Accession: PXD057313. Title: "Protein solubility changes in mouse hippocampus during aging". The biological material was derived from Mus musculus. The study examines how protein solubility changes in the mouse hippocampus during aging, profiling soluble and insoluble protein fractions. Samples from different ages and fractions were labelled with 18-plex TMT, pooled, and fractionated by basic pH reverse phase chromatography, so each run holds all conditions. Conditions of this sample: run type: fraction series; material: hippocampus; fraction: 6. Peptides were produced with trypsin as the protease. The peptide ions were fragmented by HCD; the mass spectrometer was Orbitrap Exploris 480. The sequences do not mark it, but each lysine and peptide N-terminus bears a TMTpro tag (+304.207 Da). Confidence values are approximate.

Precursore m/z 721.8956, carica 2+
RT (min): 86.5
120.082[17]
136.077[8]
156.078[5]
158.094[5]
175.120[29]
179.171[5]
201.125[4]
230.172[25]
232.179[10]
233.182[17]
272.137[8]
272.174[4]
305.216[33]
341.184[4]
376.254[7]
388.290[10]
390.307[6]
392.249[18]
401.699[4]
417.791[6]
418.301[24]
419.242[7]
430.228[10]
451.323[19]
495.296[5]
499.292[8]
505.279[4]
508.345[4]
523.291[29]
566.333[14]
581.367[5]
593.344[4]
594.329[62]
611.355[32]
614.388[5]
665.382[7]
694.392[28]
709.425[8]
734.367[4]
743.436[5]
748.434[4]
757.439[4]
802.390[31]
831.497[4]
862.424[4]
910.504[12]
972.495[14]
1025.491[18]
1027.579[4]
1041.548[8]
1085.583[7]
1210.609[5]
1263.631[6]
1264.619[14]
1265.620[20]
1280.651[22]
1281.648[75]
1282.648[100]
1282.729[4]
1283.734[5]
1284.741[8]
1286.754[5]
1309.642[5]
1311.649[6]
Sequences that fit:
1. IYQSNMLNR - 99%
Elemental formula: C56[13C]7H104N16[15N]2O18S
Theoretical neutral mass: 1441.7672 Da
Share of listed intensity explained: 19%
Bonds covered: 6 of 8
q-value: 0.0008
From protein: Glutamate receptor ionotropic, NMDA 2B (Grin2b, Q01097)
Location: 329-337
Measured neutral mass: 1441.777 Da
Order not shown by the fragments: S4-N5, L7-N8
Annotated peaks: tag ion 305.216, y1 175.120, b1 418.301, y8 1025.491, b5 910.504, b3 709.425, y2-NH3 272.137, immonium Y 136.077, b6 1041.548, a1 390.307, b2 581.367, y1-NH3 158.094, y6 734.367, y7 862.424